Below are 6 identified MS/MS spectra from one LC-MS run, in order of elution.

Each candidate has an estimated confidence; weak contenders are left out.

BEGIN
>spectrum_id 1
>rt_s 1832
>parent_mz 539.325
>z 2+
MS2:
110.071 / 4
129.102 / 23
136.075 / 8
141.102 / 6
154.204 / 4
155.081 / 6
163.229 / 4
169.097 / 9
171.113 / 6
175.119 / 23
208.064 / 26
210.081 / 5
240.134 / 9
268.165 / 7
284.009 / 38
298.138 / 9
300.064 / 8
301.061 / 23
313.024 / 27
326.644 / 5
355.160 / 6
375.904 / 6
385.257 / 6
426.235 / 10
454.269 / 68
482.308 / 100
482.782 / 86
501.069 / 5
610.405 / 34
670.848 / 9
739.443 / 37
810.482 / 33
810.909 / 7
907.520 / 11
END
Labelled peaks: 175.119 y1 +R, 385.257 y3 +PL, 482.308 y4 +P, 610.405 y5 +K, 739.443 y6 +E, 810.482 y7 +A, 454.269 y8^2+ +P, 482.782 y9^2+ +G, 171.113 b2 +LG, 268.165 b3 +P, 141.102 int(PA-CO), 155.081 int(GP), 169.097 int(PA), 298.138 int(PAE), 355.160 int(GPAE), 426.235 int(PAEK)
Peptide: LGPAEKPPLR
Estimated confidence: 0.99
Cleavages seen: 8 of 9 | Organism: Homo sapiens

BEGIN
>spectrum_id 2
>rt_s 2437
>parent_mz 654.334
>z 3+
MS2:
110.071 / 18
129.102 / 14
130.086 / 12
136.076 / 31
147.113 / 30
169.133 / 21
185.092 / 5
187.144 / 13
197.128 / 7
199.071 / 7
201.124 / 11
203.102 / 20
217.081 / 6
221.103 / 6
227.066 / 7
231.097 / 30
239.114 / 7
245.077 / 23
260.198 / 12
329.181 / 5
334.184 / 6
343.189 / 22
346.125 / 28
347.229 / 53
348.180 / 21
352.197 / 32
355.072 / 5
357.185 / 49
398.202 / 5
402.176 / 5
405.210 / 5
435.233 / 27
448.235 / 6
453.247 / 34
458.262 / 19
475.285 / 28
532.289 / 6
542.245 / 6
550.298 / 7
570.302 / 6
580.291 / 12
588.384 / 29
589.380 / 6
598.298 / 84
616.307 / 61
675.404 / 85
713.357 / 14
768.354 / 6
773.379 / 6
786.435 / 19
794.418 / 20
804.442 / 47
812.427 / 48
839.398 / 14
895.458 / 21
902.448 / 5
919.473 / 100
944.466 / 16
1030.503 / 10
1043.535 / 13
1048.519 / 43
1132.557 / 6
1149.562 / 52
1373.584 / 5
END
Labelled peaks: 147.113 y1 +K, 260.198 y2 +L, 347.229 y3 +S, 475.285 y4 +Q, 675.404 y6 +SL, 804.442 y7 +E, 919.473 y8 +D, 1048.519 y9 +E, 1149.562 y10 +T, 352.197 b3 +TIH, 453.247 b4 +T, 616.307 b5 +Y, 713.357 b6 +P, 357.185 b6^2+, 812.427 b7 +V, 129.102 y1-H2O, 130.086 y1-NH3, 458.262 y4-NH3, 786.435 y7-H2O, 902.448 y8-NH3, 1030.503 y9-H2O, 1132.557 y10-NH3, 197.128 b2-H2O, 334.184 b3-H2O, 435.233 b4-H2O, 598.298 b5-H2O, 348.180 b6-H2O^2+, 794.418 b7-H2O, 895.458 b8-H2O, 448.235 b8-H2O^2+, 187.144 a2, 199.071 int(ES-H2O), 201.124 int(VT), 203.102 int(TE-CO), 217.081 int(ES), 221.103 int(HT-H2O), 227.066 int(ED-H2O), 231.097 int(TE), 239.114 int(HT), 245.077 int(ED), 329.181 int(SLQ), 346.125 int(TED), 402.176 int(HTY), 542.245 int(PVTED), 110.071 imm H, 136.076 imm Y
Peptide: TIHTYPVTEDESLQSLK
Estimated confidence: 0.99
Cleavages seen: 13 of 16 | Organism: Homo sapiens

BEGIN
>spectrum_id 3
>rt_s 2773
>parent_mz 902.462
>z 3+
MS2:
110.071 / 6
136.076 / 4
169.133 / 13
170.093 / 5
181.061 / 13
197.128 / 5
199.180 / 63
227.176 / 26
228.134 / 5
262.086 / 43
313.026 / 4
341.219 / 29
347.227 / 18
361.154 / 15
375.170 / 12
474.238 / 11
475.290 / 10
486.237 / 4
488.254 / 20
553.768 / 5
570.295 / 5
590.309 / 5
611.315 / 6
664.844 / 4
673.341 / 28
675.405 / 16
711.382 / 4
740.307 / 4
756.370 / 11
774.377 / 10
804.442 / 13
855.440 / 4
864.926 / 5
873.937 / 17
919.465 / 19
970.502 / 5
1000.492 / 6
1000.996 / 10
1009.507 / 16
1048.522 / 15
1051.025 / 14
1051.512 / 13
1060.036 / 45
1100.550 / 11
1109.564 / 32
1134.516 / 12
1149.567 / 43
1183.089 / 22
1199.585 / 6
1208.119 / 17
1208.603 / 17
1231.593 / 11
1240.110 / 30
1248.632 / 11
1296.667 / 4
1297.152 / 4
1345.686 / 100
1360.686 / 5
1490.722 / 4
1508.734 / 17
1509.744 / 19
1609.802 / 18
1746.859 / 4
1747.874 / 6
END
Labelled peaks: 347.227 y3 +SLK, 475.290 y4 +Q, 675.405 y6 +SL, 804.442 y7 +E, 919.465 y8 +D, 1048.522 y9 +E, 1149.567 y10 +T, 1248.632 y11 +V, 1345.686 y12 +P, 673.341 y12^2+, 1508.734 y13 +Y, 1609.802 y14 +T, 1746.859 y15 +H, 873.937 y15^2+, 1009.507 y18^2+ +GTI, 1060.036 y19^2+ +T, 1109.564 y20^2+ +V, 1183.089 y21^2+ +M(ox), 1240.110 y22^2+ +N, 1296.667 y23^2+ +L, 227.176 b2 +IL, 341.219 b3 +N, 488.254 b4 +M(ox), 1360.686 b12, 1231.593 y11-NH3, 664.844 y12-NH3^2+, 1490.722 y13-H2O, 864.926 y15-H2O^2+, 1000.492 y18-H2O^2+, 1000.996 y18-NH3^2+, 1051.025 y19-H2O^2+, 1051.512 y19-NH3^2+, 1100.550 y20-H2O^2+, 570.295 b5-NH3, 590.309 b11-H2O^2+, 199.180 a2, 169.133 int(PV-CO), 197.128 int(PV), 228.134 int(LN), 262.086 int(NM(ox)), 361.154 int(NM(ox)V), 375.170 int(LNM(ox)), 474.238 int(LNM(ox)V), 110.071 imm H, 136.076 imm Y, 1509.744 y13 isotope, 1747.874 y15 isotope
Peptide: ILNM(ox)VTGTIHTYPVTEDESLQSLK
Estimated confidence: 0.99
Cleavages seen: 18 of 23 | Organism: Homo sapiens

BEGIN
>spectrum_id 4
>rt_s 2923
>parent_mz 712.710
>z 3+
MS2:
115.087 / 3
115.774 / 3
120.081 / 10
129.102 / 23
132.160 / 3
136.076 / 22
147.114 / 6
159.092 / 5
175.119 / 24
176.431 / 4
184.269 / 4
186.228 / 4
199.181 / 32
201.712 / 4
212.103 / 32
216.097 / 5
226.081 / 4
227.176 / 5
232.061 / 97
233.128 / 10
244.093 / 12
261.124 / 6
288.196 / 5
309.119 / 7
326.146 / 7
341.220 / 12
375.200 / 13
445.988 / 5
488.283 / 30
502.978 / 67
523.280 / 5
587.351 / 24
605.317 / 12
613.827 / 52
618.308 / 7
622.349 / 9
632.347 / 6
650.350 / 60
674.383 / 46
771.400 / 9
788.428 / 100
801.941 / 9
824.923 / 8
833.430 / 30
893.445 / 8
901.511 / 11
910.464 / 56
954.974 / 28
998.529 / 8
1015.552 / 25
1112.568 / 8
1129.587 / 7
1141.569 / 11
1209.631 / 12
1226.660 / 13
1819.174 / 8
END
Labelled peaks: 175.119 y1 +R, 375.200 y3 +AE, 488.283 y4 +L, 587.351 y5 +V, 674.383 y6 +S, 788.428 y7 +N, 901.511 y8 +L, 1015.552 y9 +N, 1129.587 y10 +N, 1226.660 y11 +P, 613.827 y11^2+, 650.350 b6, 910.464 b8 +PY, 618.308 b11^2+ +PNN, 824.923 b15^2+, 771.400 y7-NH3, 998.529 y9-NH3, 1112.568 y10-NH3, 1209.631 y11-NH3, 605.317 y11-NH3^2+, 632.347 b6-H2O, 893.445 b8-NH3, 212.103 int(PN), 233.128 int(PY-CO), 261.124 int(PY), 326.146 int(PNN), 120.081 imm F, 136.076 imm Y
Peptide: KFSSSLPYPNNLNSVLAER
Estimated confidence: 0.99
Cleavages seen: 11 of 18 | Organism: Homo sapiens

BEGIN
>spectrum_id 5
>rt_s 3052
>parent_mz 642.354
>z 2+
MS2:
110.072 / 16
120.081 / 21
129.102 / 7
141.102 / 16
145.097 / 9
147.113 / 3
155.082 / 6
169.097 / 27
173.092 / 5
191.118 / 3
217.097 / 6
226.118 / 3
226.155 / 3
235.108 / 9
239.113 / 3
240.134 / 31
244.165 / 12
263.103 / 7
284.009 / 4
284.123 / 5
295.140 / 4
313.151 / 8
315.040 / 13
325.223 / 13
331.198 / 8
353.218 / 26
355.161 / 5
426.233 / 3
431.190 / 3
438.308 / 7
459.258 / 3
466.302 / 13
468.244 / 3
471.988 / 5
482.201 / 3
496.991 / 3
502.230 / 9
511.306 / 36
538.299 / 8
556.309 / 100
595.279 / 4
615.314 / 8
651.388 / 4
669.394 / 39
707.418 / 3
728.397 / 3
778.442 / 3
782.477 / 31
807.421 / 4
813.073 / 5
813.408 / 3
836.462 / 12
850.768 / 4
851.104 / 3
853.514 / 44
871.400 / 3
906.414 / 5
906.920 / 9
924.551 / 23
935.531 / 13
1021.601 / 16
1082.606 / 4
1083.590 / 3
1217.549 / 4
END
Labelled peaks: 147.113 y1 +K, 244.165 y2 +P, 331.198 y3 +S, 459.258 y5 +GA, 556.309 y6 +P, 669.394 y7 +L, 782.477 y8 +L, 853.514 y9 +A, 924.551 y10 +A, 1021.601 y11 +P, 511.306 y11^2+, 263.103 b2 +FD, 431.190 b4 +PA, 502.230 b5 +A, 615.314 b6 +L, 728.397 b7 +L, 129.102 y1-H2O, 226.155 y2-H2O, 538.299 y6-H2O, 651.388 y7-H2O, 235.108 a2, 141.102 int(PA-CO), 155.082 int(PG), 169.097 int(PA), 226.118 int(PGA), 240.134 int(PAA), 284.123 int(DPA), 313.151 int(PGAS), 353.218 int(PAAL), 355.161 int(DPAA), 466.302 int(PAALL), 120.081 imm F
Peptide: FDPAALLPGASPK
Estimated confidence: 0.99
Cleavages seen: 10 of 12 | Organism: Homo sapiens

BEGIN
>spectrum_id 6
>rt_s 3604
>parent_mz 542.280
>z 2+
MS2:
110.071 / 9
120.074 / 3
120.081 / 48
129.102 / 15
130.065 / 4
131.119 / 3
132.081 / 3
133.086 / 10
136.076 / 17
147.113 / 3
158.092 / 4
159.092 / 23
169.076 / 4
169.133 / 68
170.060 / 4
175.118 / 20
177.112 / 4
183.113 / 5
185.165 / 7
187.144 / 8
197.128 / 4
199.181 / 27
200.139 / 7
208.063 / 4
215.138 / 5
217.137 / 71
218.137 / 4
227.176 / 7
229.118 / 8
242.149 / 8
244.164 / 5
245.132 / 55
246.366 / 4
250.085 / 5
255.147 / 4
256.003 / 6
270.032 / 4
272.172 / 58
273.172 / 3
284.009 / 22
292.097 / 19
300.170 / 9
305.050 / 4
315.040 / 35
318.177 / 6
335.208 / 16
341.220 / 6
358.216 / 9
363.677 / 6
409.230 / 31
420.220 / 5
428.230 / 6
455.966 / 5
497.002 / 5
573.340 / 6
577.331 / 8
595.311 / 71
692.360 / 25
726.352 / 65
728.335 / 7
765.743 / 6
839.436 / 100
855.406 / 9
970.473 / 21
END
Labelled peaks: 175.118 y1 +R, 272.172 y2 +P, 409.230 y3 +H, 595.311 y4 +W, 726.352 y5 +M, 363.677 y5^2+, 839.436 y6 +L, 420.220 y6^2+, 970.473 y7 +M, 245.132 b2 +LM, 358.216 b3 +L, 158.092 y1-NH3, 255.147 y2-NH3, 217.137 a2, 110.071 imm H, 159.092 imm W
Peptide: LMLMWHPR
Estimated confidence: 0.90
Cleavages seen: 7 of 7 | Organism: Homo sapiens

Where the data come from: The sample was obtained from Homo sapiens. Fragmentation technique: HCD.